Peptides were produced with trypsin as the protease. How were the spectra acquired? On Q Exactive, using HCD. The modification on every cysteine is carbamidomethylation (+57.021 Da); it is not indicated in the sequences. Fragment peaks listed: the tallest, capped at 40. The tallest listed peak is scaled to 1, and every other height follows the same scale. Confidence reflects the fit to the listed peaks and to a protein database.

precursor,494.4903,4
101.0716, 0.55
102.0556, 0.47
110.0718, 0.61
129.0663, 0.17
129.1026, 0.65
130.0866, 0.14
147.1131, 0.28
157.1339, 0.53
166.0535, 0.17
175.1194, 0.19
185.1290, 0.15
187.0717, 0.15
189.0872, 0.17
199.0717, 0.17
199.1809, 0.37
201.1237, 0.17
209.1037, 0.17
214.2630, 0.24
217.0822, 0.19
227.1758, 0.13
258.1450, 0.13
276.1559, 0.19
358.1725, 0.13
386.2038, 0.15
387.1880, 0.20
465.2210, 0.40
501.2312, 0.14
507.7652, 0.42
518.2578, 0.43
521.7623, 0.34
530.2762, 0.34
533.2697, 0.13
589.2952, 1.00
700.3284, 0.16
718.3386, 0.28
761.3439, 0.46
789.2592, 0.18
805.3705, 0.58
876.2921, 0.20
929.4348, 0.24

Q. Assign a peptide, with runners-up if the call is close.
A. KNDKQEGEIQSEANQEK - firm

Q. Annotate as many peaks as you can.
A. y5 = 589.30 | y1-H2O = 129.10 | y7 = 805.37 | Q immonium = 101.07 | E immonium = 102.06 | y4 = 518.26 | b8^2 = 465.22 | b9^2 = 521.76 | y1 = 147.11 | y6 = 718.34 | b8 = 929.43 | y3-NH3 = 387.19 | y2 = 276.16 | internal SE = 217.08 | internal SE-CO = 189.09 | internal SE-H2O = 199.07 | y6-H2O = 700.33 | y3-H2O = 386.20 | internal EG = 187.07 | y1-NH3 = 130.09 | y4-NH3 = 501.23 | y2-H2O = 258.15 | b3 = 358.17

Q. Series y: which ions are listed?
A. y1, y2, y4, y5, y6 and y7.

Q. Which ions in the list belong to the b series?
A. b3, b8 and b9.

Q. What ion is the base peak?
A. The peak at m/z 589.2952 belongs to y5, i.e. the last 5 residues (ANQEK), charge 1+.